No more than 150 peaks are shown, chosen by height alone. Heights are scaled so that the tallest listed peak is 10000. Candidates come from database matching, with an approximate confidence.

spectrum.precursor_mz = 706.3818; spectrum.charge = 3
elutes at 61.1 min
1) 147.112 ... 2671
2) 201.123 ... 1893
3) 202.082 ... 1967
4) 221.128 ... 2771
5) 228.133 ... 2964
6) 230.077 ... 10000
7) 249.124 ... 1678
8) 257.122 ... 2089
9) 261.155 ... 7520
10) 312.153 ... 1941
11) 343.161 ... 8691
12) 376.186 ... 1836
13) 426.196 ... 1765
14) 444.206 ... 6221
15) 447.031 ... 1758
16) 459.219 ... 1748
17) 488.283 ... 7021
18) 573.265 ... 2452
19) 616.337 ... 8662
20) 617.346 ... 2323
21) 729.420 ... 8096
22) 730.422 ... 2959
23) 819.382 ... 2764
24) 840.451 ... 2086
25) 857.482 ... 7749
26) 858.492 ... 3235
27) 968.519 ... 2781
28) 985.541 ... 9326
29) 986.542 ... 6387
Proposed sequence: NDLTFLDLTVQQIQNLNK
Probability: 0.99
Runners-up: none in contention
Modifications: none | Chemical formula: C93H153N25O31 | Bonds covered: 11 of 17 | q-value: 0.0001 | Precursor neutral mass: 2116.124 Da | Order taken from the database: N1-D2, F5-D7, L8-V10, N15-L16
Labelled peaks:
- 147.112: y1+
- 201.123: int(TV)
- 202.082: a2+
- 221.128: int(TF-CO)
- 228.133: int(VQ)
- 230.077: b2+
- 249.124: int(TF)
- 257.122: int(QQ)
- 261.155: y2+
- 343.161: b3+
- 376.186: int(FLD)
- 426.196: b4-H2O+
- 444.206: b4+
- 488.283: y4+
- 573.265: b5-H2O+
- 616.337: y5+
- 617.346: y5+ isotope
- 729.420: y6+
- 730.422: y6+ isotope
- 819.382: b7+
- 840.451: y7-NH3+
- 857.482: y7+
- 858.492: y7+ isotope
- 968.519: y8-NH3+
- 985.541: y8+
- 986.542: y8+ isotope

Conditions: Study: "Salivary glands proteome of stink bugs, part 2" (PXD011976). The sample was taken from Nezara viridula. Sample conditions: material: salivary glands; sex and stage: mature female; extract: soluble protein extract, trypsin digest. The proteins underwent trypsin digestion. MS instrument: Q Exactive Plus.